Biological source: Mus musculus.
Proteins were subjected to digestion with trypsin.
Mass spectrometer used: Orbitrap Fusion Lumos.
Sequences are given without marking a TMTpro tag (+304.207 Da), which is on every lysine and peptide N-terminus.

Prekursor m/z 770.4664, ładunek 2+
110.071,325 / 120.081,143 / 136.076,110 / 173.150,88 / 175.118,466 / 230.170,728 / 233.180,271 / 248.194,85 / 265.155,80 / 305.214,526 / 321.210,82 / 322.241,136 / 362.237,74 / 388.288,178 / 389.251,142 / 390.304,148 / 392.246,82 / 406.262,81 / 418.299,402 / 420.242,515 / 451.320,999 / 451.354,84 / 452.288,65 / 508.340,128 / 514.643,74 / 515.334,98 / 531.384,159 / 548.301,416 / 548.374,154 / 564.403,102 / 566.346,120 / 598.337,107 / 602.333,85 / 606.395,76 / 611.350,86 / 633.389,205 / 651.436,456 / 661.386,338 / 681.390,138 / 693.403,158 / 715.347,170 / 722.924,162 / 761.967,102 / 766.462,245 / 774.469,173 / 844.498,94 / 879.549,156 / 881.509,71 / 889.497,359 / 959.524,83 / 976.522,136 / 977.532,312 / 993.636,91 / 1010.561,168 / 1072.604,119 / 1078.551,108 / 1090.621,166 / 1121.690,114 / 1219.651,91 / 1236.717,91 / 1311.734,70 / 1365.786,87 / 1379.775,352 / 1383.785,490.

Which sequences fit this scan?
* DQIIDSLK - secure

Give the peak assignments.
[(451.320, "y1 +K"), (564.403, "y2 +L"), (651.436, "y3 +S"), (766.462, "y4 +D"), (879.549, "y5 +I"), (420.242, "b1 +D"), (548.301, "b2 +Q"), (661.386, "b3 +I"), (774.469, "b4 +I"), (889.497, "b5 +D"), (976.522, "b6 +S"), (392.246, "a1"), (633.389, "a3"), (305.214, "whole tag")]

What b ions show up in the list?
b1, b2, b3, b4, b5 and b6.

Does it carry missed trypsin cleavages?
Missed sites: 0.

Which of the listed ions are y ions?
y1, y2, y3, y4 and y5.

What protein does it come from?
SCY1-like protein 2 (Scyl2, Q8CFE4), residues 80 to 87.